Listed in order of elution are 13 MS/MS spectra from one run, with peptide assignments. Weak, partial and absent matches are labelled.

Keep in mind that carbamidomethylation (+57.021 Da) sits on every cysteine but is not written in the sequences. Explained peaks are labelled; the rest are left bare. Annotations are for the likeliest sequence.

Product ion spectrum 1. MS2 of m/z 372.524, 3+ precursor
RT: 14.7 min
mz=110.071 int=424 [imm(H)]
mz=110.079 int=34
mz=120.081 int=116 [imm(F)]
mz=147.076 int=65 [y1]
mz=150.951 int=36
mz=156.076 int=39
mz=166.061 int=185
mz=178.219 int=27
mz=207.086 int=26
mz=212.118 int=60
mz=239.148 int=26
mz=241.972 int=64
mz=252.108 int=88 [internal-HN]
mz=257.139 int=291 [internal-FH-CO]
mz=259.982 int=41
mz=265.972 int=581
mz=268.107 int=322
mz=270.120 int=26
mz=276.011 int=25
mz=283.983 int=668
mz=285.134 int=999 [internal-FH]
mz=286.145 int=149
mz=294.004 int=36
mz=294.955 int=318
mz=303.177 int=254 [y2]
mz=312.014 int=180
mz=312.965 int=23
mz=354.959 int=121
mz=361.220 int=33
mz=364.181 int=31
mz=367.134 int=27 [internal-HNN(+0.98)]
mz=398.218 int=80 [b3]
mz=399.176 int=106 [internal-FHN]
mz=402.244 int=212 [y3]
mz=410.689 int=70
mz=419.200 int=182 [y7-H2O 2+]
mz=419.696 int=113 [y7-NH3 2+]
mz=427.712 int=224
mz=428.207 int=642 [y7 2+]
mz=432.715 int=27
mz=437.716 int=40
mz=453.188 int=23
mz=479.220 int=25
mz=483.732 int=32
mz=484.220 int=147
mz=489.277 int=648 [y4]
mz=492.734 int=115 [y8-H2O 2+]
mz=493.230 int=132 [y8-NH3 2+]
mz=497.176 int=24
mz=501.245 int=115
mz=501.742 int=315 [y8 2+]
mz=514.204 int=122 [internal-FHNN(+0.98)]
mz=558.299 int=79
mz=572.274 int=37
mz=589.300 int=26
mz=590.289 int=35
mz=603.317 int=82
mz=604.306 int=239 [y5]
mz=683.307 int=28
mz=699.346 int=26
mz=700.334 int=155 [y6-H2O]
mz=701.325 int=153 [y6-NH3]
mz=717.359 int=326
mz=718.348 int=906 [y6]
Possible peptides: {"IFHNN(+0.98)SVRQ": "fair", "IFHN(+0.98)NSVRQ": "speculative"}
These differ only in where the modification sits.

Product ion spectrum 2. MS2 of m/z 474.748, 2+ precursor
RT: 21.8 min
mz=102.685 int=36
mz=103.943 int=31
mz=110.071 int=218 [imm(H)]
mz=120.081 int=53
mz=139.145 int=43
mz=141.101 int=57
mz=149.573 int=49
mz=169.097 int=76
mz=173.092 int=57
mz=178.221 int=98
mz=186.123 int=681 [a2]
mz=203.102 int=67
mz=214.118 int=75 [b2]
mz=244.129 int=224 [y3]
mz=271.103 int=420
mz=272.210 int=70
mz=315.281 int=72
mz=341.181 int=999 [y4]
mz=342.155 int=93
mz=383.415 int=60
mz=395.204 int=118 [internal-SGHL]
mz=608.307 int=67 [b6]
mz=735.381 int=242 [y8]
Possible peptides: {"NVSGHLPPGA": "fair"}

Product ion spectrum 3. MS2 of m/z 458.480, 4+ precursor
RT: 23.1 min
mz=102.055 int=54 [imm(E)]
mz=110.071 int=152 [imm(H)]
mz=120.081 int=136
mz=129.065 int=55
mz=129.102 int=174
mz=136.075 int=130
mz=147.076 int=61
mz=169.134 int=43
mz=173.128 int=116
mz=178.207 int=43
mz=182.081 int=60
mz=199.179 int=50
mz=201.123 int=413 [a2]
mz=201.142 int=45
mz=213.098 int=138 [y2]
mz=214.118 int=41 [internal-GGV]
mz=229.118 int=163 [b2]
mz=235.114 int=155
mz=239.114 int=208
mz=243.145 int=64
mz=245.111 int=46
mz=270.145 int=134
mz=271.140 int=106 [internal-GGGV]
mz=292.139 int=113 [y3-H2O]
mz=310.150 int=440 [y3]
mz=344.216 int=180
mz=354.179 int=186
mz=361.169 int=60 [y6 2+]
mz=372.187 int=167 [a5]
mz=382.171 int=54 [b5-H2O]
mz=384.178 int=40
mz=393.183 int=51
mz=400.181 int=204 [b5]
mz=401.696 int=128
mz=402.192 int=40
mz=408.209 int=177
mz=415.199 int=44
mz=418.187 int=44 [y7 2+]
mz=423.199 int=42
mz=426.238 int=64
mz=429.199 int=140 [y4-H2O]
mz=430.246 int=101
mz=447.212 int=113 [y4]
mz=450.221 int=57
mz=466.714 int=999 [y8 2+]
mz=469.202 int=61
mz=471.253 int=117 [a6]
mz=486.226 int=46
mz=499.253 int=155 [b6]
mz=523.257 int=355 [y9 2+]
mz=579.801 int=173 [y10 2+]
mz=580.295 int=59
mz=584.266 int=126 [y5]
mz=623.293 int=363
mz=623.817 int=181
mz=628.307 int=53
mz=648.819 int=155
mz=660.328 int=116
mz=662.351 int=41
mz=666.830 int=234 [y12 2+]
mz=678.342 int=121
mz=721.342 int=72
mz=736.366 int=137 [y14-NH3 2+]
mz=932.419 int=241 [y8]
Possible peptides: {"VEGGGVSSLLPNHHHPHG": "firm"}
Bonds covered: 12 of 17
Termini: one end was not made by the enzyme

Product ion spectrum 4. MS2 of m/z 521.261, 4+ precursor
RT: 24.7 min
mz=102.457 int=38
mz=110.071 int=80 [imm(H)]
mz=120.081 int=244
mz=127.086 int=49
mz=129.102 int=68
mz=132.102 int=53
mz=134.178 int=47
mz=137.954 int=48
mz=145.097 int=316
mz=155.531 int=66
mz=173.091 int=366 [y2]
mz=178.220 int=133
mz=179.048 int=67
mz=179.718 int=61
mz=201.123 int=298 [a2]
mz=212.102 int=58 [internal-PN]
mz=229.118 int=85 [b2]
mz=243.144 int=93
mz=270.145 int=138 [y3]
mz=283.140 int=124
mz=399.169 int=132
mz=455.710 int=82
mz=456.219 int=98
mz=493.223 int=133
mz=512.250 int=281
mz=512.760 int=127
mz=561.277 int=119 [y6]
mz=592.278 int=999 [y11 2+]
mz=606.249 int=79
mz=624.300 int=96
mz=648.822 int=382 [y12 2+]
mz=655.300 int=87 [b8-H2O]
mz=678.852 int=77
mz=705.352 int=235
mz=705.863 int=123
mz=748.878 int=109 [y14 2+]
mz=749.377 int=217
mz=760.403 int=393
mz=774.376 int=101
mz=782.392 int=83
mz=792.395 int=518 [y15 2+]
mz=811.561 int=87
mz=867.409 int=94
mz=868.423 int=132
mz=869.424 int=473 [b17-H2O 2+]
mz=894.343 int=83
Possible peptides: {"VEGGGVSSLLPNHHHPHGPPG": "good"}
Bonds covered: 8 of 20
Termini: one end was not made by the enzyme

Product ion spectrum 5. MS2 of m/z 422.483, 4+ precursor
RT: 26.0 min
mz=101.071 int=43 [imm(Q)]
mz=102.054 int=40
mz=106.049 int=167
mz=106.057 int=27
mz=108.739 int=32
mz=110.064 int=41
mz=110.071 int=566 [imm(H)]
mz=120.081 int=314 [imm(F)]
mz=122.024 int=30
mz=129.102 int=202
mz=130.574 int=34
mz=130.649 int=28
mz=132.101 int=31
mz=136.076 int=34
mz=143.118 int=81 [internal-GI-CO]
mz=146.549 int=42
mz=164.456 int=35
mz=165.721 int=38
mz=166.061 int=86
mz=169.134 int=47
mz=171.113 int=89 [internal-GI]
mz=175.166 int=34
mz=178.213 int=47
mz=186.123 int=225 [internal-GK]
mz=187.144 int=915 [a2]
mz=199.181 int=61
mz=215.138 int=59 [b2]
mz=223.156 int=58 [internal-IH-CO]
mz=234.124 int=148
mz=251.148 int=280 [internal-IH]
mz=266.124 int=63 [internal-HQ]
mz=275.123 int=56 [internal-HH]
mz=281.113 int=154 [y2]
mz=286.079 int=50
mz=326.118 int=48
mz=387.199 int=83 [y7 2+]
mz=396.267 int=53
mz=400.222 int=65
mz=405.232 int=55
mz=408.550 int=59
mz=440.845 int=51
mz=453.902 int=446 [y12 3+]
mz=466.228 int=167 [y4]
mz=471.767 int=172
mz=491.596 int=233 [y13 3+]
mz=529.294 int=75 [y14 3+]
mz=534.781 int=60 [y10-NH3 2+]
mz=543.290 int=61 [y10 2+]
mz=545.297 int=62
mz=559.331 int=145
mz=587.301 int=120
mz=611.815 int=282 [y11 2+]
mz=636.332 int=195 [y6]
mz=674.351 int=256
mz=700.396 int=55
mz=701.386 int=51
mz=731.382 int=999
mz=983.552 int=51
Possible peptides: {"TLIHHQAIHGIGKFD": "firm"}
Bonds covered: 9 of 14
Termini: one end was not made by the enzyme

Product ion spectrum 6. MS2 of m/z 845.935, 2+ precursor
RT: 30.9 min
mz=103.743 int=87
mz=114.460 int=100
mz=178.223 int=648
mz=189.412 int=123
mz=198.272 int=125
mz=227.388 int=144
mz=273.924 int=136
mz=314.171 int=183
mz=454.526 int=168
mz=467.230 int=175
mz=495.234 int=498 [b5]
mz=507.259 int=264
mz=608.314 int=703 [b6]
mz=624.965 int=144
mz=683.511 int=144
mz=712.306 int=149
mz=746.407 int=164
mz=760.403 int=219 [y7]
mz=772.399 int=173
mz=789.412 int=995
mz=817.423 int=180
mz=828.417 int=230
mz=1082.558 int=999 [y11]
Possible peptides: {"NVSGHLPPGAPGKVSIC isolated at M+1": "tentative"}

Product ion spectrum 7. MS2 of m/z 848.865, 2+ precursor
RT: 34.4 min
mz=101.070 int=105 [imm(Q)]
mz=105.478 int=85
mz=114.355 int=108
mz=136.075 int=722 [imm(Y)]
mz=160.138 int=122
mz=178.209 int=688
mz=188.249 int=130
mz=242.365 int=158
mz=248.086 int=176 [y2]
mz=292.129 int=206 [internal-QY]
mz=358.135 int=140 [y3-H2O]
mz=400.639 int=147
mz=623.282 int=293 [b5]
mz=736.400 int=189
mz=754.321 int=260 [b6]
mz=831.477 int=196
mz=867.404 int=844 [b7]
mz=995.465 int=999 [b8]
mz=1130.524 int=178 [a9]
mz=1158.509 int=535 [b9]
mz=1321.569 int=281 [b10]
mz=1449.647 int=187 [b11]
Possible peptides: {"SRTYDMIQYYQND": "firm"}
Bonds covered: 7 of 12
Termini: one end was not made by the enzyme

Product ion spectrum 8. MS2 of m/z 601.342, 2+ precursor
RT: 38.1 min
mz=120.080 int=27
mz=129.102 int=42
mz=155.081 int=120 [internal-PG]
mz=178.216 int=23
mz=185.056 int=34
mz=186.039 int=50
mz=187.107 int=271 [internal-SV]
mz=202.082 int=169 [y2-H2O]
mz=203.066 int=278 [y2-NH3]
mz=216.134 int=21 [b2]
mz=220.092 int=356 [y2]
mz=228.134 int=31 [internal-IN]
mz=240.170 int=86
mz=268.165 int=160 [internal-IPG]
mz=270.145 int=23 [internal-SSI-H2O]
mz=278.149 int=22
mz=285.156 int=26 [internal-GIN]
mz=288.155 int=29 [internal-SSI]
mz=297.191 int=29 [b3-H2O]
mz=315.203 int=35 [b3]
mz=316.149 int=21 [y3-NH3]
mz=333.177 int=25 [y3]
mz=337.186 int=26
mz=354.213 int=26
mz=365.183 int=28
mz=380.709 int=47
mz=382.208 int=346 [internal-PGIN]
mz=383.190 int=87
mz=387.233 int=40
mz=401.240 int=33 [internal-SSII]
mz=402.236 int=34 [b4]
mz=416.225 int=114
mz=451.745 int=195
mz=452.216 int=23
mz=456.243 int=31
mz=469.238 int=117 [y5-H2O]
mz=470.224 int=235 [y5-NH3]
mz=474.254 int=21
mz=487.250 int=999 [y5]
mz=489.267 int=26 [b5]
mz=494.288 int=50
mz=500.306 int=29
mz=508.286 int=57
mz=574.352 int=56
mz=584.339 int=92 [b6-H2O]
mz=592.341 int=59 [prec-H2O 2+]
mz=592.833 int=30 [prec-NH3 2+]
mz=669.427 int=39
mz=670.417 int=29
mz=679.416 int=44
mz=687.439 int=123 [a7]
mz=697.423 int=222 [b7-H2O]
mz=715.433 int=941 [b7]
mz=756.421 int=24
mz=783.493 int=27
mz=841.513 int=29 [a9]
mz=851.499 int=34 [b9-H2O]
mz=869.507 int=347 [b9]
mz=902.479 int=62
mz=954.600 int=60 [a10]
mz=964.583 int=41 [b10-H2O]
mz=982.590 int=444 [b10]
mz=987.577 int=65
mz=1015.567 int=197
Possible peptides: {"KSVSSIIPGINS": "firm"}
Bonds covered: 7 of 11
Termini: one end was not made by the enzyme

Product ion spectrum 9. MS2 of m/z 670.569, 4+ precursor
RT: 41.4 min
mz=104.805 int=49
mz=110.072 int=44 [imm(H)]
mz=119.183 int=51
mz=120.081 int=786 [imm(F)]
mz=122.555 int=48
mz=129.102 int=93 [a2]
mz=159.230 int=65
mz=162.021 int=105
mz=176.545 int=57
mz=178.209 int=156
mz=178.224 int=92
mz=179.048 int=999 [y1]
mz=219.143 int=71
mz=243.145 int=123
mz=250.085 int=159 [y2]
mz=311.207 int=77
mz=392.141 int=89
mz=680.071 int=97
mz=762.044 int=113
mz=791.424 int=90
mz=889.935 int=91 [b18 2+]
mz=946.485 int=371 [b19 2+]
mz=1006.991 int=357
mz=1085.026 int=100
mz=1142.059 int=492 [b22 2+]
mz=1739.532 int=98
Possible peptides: {"GVSSLLPNHHHPHGPPGGLFEDFAC": "tentative"}

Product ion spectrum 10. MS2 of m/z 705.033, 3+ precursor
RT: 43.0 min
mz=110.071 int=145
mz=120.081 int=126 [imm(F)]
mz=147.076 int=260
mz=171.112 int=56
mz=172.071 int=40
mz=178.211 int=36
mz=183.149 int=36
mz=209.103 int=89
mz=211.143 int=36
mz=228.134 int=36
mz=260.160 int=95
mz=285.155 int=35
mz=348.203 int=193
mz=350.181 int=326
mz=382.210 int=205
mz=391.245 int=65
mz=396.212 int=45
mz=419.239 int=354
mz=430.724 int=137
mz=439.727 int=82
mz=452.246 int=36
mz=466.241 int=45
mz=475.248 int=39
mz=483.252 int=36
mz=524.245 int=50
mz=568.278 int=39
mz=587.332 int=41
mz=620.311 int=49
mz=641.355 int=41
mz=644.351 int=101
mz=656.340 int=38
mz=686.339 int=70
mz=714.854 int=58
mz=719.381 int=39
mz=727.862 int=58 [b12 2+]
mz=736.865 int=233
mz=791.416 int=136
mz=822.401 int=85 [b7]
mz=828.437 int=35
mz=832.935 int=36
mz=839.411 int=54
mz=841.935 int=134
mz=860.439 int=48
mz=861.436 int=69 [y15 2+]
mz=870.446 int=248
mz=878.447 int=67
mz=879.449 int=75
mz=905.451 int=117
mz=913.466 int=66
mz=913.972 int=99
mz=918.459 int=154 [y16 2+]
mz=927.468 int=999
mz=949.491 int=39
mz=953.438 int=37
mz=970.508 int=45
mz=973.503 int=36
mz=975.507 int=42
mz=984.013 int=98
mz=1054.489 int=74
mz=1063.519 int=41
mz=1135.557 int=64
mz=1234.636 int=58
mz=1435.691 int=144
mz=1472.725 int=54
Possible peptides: {"IYNFLNGNCMKVLKANGR isolated at M+1": "speculative"}

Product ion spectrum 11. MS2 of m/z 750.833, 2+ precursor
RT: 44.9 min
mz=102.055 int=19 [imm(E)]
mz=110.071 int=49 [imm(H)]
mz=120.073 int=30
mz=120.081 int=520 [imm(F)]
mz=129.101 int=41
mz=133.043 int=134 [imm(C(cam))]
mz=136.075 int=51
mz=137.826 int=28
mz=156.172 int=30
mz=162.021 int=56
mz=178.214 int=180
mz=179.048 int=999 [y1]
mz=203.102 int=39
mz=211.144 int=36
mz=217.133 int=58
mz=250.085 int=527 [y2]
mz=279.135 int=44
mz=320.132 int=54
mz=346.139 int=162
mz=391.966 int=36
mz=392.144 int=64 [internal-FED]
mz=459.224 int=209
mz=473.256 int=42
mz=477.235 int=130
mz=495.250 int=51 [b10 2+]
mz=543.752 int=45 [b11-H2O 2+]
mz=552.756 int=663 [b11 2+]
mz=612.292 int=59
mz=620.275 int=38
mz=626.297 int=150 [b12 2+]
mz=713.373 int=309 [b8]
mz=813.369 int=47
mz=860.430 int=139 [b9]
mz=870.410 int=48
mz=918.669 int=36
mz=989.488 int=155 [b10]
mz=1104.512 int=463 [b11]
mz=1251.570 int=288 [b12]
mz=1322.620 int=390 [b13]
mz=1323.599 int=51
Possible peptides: {"PHGPPGGLFEDFAC": "good"}
Bonds covered: 6 of 13
Termini: one end was not made by the enzyme

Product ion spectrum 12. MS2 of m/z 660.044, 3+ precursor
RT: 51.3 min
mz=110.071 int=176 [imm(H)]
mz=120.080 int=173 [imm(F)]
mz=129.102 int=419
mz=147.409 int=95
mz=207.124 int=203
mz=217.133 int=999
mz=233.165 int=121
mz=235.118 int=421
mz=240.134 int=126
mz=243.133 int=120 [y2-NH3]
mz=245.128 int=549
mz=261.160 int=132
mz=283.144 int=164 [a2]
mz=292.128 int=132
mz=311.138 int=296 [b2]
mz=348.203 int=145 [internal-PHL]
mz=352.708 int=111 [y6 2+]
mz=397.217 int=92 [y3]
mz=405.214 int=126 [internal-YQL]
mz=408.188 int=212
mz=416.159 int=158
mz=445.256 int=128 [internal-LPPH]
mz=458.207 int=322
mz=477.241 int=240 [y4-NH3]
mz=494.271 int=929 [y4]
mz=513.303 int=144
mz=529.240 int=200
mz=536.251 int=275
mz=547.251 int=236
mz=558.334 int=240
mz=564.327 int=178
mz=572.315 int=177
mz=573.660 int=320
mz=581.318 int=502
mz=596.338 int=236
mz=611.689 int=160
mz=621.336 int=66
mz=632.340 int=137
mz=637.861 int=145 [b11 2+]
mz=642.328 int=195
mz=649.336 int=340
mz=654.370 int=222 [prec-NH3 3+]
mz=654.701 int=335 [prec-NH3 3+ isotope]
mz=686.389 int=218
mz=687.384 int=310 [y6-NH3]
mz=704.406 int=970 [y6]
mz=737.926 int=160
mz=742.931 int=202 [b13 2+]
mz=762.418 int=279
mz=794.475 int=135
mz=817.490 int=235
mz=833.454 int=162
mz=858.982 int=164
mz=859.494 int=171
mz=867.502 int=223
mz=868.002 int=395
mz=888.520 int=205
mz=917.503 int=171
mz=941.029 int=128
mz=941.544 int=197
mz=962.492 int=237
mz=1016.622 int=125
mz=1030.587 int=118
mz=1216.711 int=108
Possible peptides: {"FYQLLAEKALPLPPHLQ": "tentative", "FYQLLAEKAPLLPPHLQ": "speculative"}
The peaks leave doubt about the order of one residue pair.

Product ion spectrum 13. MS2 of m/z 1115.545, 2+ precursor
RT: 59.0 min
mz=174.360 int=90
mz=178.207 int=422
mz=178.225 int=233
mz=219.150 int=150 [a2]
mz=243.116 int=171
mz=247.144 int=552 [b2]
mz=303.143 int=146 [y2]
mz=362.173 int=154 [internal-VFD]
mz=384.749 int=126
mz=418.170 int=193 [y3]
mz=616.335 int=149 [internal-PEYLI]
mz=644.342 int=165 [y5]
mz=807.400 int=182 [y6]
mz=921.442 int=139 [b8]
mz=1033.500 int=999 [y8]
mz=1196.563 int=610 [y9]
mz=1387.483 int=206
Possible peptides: {"FVVFDANQIYPEYLIDFH": "good"}
Bonds covered: 8 of 17
Termini: one end was not made by the enzyme

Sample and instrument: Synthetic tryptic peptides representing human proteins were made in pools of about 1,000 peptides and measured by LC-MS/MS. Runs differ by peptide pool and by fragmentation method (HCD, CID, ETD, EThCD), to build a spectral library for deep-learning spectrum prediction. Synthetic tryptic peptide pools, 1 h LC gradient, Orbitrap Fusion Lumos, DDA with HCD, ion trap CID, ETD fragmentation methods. Recorded for this sample: run type: standard; material: synthetic tryptic peptide pool. Fragmented by HCD. Material: synthetic peptides.